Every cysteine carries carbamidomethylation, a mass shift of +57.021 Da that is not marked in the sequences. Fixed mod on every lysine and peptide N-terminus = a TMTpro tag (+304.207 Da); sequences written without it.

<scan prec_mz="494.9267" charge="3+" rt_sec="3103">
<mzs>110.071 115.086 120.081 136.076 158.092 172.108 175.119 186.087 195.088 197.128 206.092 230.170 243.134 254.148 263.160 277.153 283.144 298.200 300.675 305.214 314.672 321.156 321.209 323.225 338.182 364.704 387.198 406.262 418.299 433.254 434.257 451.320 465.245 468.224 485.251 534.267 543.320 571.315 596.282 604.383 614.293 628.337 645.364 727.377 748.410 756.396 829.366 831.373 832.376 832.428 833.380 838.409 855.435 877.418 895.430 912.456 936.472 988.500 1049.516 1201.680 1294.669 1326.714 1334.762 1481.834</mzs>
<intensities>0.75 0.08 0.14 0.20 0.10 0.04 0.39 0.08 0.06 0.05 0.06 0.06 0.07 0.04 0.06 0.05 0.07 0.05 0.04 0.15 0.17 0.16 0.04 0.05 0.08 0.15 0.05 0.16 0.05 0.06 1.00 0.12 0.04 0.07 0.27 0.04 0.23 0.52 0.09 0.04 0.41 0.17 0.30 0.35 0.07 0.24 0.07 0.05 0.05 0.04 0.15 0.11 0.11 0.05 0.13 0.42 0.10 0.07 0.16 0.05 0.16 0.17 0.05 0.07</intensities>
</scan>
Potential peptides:
1) EHGQIEFYR (almost certain, 99%)
Mods: only the fixed ones
Monoisotopic mass: 1481.7588 Da
Cleavages seen: 8 of 8
Protein match: Vacuolar protein-sorting-associated protein 36 (Vps36, Q91XD6)
Protein's organism: Mus musculus
Fragment annotation: y_1 175.12 | y_2 338.18 | y_3 485.25 | y_4 614.29 | y_5 727.38 | y_6 855.44 | y_7 912.46 | y_8 1049.52 | b_1 434.26 | b_2 571.32 | b_3 628.34 | b_3++ 314.67 | b_4 756.40 | y_1-NH3 158.09 | y_2-NH3 321.16 | y_3-NH3 468.22 | y_4-H2O 596.28 | y_6-NH3 838.41 | y_7-NH3 895.43 | b_2-H2O++ 277.15 | a_1 406.26 | a_2 543.32 | int(GQ) 186.09 | int(HG) 195.09 | int(IE) 243.13 | imm(H) 110.07 | imm(F) 120.08 | imm(Y) 136.08 | whole tag 305.21

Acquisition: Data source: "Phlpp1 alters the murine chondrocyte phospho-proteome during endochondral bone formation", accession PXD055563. Sampled organism(s): Mus musculus. Conditions of this sample: material: chondrocytes; extract: total protein (unenriched); fraction: 07. Enzymatic digestion was performed using trypsin. MS/MS acquired on Orbitrap Fusion Lumos.